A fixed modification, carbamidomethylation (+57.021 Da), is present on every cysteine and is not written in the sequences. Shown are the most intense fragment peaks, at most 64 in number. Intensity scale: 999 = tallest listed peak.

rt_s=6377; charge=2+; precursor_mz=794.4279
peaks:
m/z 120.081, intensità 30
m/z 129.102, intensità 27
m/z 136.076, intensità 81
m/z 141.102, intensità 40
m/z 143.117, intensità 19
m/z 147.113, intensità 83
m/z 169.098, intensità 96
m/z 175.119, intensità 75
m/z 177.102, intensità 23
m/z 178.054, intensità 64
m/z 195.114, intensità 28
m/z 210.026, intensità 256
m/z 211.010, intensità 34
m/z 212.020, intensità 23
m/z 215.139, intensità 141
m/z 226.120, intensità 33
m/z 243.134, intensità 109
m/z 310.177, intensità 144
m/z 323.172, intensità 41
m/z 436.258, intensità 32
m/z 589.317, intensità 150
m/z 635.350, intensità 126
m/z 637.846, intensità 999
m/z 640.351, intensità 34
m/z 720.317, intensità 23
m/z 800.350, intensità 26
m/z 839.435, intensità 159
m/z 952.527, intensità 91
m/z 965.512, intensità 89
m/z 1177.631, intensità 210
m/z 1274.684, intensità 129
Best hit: EIAPPQIGFPVEYK [50%]; ELAPPQIGFPVEYK [50%]
Measured neutral mass: 1586.841 Da
Marked peaks, taking the likeliest candidate: 120.081 (imm F), 129.102 (y1-H2O), 136.076 (imm Y), 141.102 (internal AP-CO), 147.113 (y1), 169.098 (internal AP), 195.114 (internal PP), 215.139 (a2), 226.120 (internal PQ), 243.134 (b2), 310.177 (y2), 323.172 (internal PPQ), 436.258 (internal PPQI), 589.317 (y10++), 635.350 (y5), 637.846 (y11++), 640.351 (internal PPQIGF), 839.435 (y7), 952.527 (y8), 1177.631 (y10), 1274.684 (y11)

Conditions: Digestion was done with trypsin. The data come from Q Exactive.